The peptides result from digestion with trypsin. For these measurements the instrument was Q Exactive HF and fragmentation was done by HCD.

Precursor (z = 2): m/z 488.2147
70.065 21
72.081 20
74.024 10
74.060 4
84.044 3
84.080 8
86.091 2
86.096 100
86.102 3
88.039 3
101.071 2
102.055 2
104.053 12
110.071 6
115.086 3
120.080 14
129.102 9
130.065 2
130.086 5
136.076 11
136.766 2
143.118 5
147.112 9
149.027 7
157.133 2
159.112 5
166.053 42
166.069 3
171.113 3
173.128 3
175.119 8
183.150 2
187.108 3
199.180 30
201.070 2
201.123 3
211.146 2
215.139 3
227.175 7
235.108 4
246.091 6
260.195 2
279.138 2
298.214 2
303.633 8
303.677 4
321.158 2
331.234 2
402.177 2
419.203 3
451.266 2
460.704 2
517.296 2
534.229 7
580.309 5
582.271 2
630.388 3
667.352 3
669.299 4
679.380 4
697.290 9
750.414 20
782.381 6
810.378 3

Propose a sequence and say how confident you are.
1. DFRDYLM[Oxidation] (high)

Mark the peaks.
y1 166.053; y2 279.138; b3 419.203; b4 534.229; b5 697.290; b6 810.378; y1-CH4SO 102.055; y2-CH4SO 215.139; b3-NH3 402.177; a1 88.039; a2 235.108; a5 669.299; a6 782.381; imm L/I 86.096; imm M 104.053; imm F 120.080; imm Y 136.076

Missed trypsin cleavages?
1 found, after R3.